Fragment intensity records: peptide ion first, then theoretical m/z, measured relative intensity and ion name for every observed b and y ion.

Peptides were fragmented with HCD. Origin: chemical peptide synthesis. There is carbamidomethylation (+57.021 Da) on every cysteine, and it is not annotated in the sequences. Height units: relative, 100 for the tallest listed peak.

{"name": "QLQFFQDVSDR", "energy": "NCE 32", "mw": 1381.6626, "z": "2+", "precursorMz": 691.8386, "peaks": {"1254.611": [7, "y10+"], "1141.527": [65, "y9+"], "1013.469": [100, "y8+"], "866.400": [98, "y7+"], "719.332": [61, "y6+"], "591.273": [44, "y5+"], "517.277": [3, "b4+"], "476.246": [49, "y4+"], "433.704": [2, "y7++"], "377.178": [30, "y3+"], "370.208": [23, "b3+"], "290.146": [5, "y2+"], "242.150": [29, "b2+"], "175.119": [38, "y1+"]}}

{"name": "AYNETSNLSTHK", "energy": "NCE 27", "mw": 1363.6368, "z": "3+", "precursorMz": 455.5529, "peaks": {"1016.501": [8, "y9+"], "887.458": [60, "y8+"], "786.410": [40, "y7+"], "699.378": [18, "y6+"], "647.307": [25, "y11++"], "585.336": [19, "y5+"], "579.241": [1, "b5+"], "565.775": [100, "y10++"], "508.754": [19, "y9++"], "478.193": [3, "b4+"], "472.251": [43, "y4+"], "444.233": [27, "y8++"], "393.709": [7, "y7++"], "385.219": [12, "y3+"], "350.193": [3, "y6++"], "349.151": [5, "b3+"], "293.171": [1, "y5++"], "284.172": [12, "y2+"], "235.108": [33, "b2+"], "147.113": [7, "y1+"]}}

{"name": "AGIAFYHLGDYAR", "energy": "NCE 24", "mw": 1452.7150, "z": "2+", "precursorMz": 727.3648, "peaks": {"1279.611": [6, "b12+"], "1212.580": [23, "y10+"], "1208.573": [5, "b11+"], "1141.542": [52, "y9+"], "1045.510": [31, "b10+"], "994.474": [88, "y8+"], "930.483": [4, "b9+"], "873.462": [39, "b8+"], "831.411": [100, "y7+"], "760.378": [35, "b7+"], "694.352": [55, "y6+"], "691.846": [17, "y12++"], "663.336": [26, "y11++"], "623.319": [17, "b6+"], "606.793": [82, "y10++"], "581.268": [67, "y5+"], "571.275": [49, "y9++"], "524.246": [6, "y4+"], "497.741": [16, "y8++"], "460.255": [22, "b5+"], "416.209": [10, "y7++"], "409.219": [46, "y3+"], "313.187": [33, "b4+"], "246.156": [4, "y2+"], "242.150": [31, "b3+"], "175.119": [10, "y1+"]}}

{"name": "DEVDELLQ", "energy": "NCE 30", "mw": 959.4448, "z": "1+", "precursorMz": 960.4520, "peaks": {"701.299": [22, "b6+"], "588.215": [55, "b5+"], "459.172": [35, "b4+"], "373.245": [5, "y3+"], "344.145": [56, "b3+"], "260.160": [23, "y2+"], "245.077": [100, "b2+"], "147.076": [31, "y1+"]}}